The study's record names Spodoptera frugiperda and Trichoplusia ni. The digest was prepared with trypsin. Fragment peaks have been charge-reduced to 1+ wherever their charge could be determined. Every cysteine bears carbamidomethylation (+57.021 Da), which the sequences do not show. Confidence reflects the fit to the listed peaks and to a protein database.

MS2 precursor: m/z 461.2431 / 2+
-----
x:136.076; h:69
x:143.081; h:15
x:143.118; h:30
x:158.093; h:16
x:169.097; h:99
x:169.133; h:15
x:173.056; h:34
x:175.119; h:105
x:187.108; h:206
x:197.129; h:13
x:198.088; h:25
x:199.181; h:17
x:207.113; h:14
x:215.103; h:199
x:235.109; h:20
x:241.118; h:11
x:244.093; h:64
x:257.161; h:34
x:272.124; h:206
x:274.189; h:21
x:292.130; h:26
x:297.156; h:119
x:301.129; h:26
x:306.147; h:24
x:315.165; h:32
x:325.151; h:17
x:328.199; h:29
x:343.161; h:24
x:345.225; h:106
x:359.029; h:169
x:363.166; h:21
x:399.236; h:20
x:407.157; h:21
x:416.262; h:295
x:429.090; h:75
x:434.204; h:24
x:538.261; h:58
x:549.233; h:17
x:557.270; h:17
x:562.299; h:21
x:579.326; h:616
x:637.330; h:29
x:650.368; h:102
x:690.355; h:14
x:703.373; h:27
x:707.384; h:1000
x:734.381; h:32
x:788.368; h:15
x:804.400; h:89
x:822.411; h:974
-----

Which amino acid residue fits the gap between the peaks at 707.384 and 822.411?
With a residue mass of 115.027, aspartate (D) matches the gap of 115.027.

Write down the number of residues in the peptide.
It has 9 residues.

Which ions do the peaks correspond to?
175.119 y1
274.189 y2
345.225 y3
416.262 y4
579.326 y5
650.368 y6
707.384 y7
822.411 y8
215.103 b2
272.124 b3
343.161 b4
158.093 y1-NH3
257.161 y2-NH3
328.199 y3-NH3
399.236 y4-NH3
562.299 y5-NH3
690.355 y7-NH3
804.400 y8-H2O
325.151 b4-H2O
187.108 a2
315.165 a4
143.081 int(AA)
173.056 int(DG)
207.113 int(AY-CO)
235.109 int(AY)
244.093 int(DGA)
292.130 int(GAY)
306.147 int(AYA)
363.166 int(GAYA)
407.157 int(DGAY)
136.076 immonium Y

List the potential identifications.
VDGAYAAVR (confidence 0.99)

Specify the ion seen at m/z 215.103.
m/z 215.103 is identified as b2, representing the first 2 residues (VD), charge 1+.